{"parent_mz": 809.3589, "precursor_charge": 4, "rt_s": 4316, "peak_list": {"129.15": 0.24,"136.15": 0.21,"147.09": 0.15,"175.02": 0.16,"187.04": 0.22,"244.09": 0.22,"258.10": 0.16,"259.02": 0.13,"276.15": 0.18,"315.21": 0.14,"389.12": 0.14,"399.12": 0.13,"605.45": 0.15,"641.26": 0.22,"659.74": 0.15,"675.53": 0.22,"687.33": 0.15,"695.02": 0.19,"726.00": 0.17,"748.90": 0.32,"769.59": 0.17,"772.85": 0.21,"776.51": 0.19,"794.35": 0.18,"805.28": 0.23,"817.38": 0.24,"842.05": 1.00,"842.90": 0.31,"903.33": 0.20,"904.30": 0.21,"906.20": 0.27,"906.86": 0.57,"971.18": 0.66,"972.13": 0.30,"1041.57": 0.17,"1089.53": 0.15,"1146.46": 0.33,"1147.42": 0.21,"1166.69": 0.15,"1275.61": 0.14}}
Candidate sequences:
* AFVHWYVGEGM[Oxidation]EEGEFSEAREDMAALEK with an M+1 precursor 75%
Precursor neutral mass: 3233.406 Da (M+1 peak)
Matched peaks:
  129.15 y1-H2O
  136.15 Imm-Y
  147.09 y1
  258.10 y2-H2O
  276.15 y2
  389.12 y3
  641.26 b5
  675.53 y12++
  748.90 y13++
  776.51 b13++
  842.05 y15++
  903.33 b7
  906.86 y16++
  971.18 y17++
  1089.53 b9
  1146.46 b10
  1147.42 b10 isotope
  1275.61 b11-H2O

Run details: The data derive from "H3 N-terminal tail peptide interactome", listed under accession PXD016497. The material is from Xenopus laevis. Conditions of this sample: material: egg extract; extract: biotinylated H3.3 N-terminal tail peptide pull-down, streptavidin beads. Protease for the digest: trypsin. Fragmentation by HCD; spectra measured on Orbitrap Fusion. MS2 resolution: low (0.5 m/z tolerance).